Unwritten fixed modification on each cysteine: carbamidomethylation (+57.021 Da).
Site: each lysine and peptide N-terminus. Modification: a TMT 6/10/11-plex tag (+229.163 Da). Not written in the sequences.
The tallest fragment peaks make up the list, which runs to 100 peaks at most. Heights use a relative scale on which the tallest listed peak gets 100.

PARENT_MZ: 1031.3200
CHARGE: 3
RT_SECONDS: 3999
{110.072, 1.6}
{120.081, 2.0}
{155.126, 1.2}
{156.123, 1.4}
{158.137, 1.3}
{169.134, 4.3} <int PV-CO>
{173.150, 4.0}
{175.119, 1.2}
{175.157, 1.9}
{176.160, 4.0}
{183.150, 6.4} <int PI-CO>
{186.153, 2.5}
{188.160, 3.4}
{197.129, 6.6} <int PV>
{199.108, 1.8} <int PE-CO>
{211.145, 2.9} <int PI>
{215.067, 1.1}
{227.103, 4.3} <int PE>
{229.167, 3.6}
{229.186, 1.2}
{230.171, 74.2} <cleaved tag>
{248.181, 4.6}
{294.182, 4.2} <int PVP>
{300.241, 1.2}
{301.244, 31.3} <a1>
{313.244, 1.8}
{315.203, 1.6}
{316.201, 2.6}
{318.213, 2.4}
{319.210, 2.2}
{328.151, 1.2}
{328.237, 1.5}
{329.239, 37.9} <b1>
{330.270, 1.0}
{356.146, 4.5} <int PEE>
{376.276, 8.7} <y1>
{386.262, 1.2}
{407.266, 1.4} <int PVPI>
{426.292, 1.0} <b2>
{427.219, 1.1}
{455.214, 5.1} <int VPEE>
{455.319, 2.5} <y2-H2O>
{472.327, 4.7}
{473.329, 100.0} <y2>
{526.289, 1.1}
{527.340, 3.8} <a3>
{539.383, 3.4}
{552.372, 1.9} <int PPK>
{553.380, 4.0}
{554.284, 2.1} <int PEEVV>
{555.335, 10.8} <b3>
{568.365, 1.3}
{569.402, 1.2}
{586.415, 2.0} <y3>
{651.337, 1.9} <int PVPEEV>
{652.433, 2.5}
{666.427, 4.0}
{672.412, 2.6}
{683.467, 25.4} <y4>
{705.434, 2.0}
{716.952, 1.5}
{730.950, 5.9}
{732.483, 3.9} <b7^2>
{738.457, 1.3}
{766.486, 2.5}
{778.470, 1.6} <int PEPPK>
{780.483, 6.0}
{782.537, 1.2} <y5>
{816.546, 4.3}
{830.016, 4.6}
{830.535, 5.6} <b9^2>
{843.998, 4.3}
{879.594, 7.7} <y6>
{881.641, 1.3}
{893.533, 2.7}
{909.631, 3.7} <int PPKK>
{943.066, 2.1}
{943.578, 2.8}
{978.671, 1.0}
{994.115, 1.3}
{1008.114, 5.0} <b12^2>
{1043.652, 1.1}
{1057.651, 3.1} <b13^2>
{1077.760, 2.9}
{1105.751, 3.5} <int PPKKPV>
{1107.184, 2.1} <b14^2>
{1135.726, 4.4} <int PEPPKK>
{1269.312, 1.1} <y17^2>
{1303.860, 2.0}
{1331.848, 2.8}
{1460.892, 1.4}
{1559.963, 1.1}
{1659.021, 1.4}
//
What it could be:
#1 VPEPPKKPVPEEVVPVPIPK | 99%
Elemental formula: C136[13C]16H251N27[15N]4O35
Calculated monoisotopic mass: 3090.9232 Da
Mass error: +4.8 ppm
Matched intensity: 74%

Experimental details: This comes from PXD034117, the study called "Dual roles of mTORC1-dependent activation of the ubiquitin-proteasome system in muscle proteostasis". Sample organism: Mus musculus. Conditions of this sample: material: skeletal muscle. Proteins were proteolysed with trypsin. Measurements were performed with Q Exactive HF as the instrument.